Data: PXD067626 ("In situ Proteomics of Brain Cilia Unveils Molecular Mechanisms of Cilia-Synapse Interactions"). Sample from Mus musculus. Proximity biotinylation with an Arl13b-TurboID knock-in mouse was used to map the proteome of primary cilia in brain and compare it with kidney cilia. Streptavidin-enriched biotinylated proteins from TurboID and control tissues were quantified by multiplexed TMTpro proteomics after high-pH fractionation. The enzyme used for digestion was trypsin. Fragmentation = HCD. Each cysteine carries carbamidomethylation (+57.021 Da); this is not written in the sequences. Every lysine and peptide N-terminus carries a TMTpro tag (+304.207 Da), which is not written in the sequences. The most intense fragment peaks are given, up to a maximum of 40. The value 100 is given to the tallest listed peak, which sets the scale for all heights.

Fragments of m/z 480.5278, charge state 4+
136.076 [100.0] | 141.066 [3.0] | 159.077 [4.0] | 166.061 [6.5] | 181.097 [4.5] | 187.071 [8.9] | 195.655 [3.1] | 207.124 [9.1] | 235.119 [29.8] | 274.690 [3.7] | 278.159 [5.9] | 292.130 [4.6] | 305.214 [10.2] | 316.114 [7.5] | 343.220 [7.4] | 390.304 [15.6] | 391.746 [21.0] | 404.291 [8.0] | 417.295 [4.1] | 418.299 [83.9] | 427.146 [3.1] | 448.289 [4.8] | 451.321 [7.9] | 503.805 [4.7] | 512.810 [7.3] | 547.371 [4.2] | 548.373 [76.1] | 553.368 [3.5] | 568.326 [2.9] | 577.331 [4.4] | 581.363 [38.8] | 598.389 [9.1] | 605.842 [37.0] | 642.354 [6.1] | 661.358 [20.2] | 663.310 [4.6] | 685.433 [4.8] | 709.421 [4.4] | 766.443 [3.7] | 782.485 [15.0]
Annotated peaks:
y1 +K	451.321
y2 +P	548.373
y2++	274.690
y3 +H	685.433
y3++	343.220
y4 +P	782.485
y4++	391.746
y5++ +L	448.289
y6++ +E	512.810
y7++ +E	577.331
y8++ +G	605.842
b1 +I	418.299
b2 +Y	581.363
b3 +Q	709.421
b4 +G	766.443
y6-H2O++	503.805
y7-H2O++	568.326
y9-NH3++	661.358
a1	390.304
a2	553.368
int GE-CO	159.077
int GE	187.071
int PH-CO	207.124
int PH	235.119
int YQ	292.130
int GEE	316.114
imm Y	136.076
intact tag	305.214
Interpretation: IYQGEELPHPK - 99%
PTMs: only the fixed ones
Calculated mass: 1918.0809 Da
Precursor error: +0.6 ppm
Share of listed intensity explained: 90%